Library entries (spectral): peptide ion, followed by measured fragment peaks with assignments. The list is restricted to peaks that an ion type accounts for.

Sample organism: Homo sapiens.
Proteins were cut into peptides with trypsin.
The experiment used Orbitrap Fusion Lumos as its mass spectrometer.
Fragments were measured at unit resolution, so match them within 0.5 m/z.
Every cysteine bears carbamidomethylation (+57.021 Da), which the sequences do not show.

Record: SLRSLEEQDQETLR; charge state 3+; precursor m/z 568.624
    moz: 201.13 y: 23.01 assignment: b2
    moz: 288.23 y: 27.56 assignment: y2
    moz: 357.18 y: 20.75 assignment: b3
    moz: 389.17 y: 54.00 assignment: y3
    moz: 408.06 y: 28.22 assignment: b7 2+
    moz: 444.22 y: 21.12 assignment: b4
    moz: 445.15 y: 21.62 assignment: y7 2+
    moz: 472.10 y: 19.78 assignment: b8 2+
    moz: 518.18 y: 82.47 assignment: y4
    moz: 519.21 y: 31.62 assignment: y4 iso1
    moz: 557.15 y: 65.82 assignment: b5
    moz: 558.17 y: 24.78 assignment: b5 iso1
    moz: 574.19 y: 22.11 assignment: y9 2+
    moz: 646.35 y: 79.15 assignment: y5
    moz: 658.26 y: 34.69 assignment: b11 2+
    moz: 686.27 y: 94.78 assignment: b6
    moz: 687.31 y: 37.60 assignment: b6 iso1
    moz: 761.33 y: 100.00 assignment: y6
    moz: 762.19 y: 26.66 assignment: y6 iso1
    moz: 815.29 y: 67.58 assignment: b7
    moz: 816.20 y: 23.23 assignment: b7 iso1
    moz: 889.39 y: 32.25 assignment: y7
    moz: 943.44 y: 24.26 assignment: b8
    moz: 1058.51 y: 25.98 assignment: b9
Estimated confidence: confident, 99%